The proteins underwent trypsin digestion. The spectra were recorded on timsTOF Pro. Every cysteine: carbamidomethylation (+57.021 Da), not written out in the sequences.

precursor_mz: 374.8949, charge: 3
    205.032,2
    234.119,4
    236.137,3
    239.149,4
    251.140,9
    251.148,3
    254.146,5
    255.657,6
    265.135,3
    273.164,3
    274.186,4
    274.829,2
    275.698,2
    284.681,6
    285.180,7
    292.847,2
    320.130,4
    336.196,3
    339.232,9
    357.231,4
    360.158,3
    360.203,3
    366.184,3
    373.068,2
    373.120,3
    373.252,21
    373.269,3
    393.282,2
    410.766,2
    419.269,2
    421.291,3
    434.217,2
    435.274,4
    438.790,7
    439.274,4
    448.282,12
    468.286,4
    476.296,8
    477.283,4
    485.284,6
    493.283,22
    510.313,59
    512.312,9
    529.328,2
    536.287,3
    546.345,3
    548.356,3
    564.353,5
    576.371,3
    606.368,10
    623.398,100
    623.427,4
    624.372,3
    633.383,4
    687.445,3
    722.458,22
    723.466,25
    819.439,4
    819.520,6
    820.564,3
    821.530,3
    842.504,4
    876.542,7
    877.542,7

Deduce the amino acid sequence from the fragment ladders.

The precursor's neutral mass is 1121.663 Da, given m/z 374.8949 and charge 3+.

y series, read from the C-terminus, starting from water plus a proton (19.018):
y2 274.186: +255.168 = tentatively R + V, order unknown
y3 373.252: +99.066 = V
y4 510.313: +137.061 = H
y5 623.398: +113.085 = L/I
y6 722.458: +99.060 = V
y7 819.520: +97.062 = P
y8 876.542: +57.022 = G
Intact peptide (MH+) less the final y ion: 246.13 = tentatively F + V, order unknown

Result: <246.13>GPVLHV<255.168>, incomplete where a mass is shown. Leu and Ile weigh the same, so both are written L.

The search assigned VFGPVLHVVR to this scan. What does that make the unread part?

246.13: VF, 246.137 by calculation
255.168: VR, 255.170 by calculation
Total: 1121.671 Da calculated, 1121.663 Da from the precursor.

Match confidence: firm
Peak assignments: {"int LH": 251.148, "y4 2+": 255.657, "y2": 274.186, "y3": 373.252, "y4-NH3": 493.283, "y4": 510.313, "y9 2+": 512.312, "y5-NH3": 606.368, "y5": 623.398, "y6": 722.458, "y7": 819.520, "y8": 876.542, "y8 isotope": 877.542}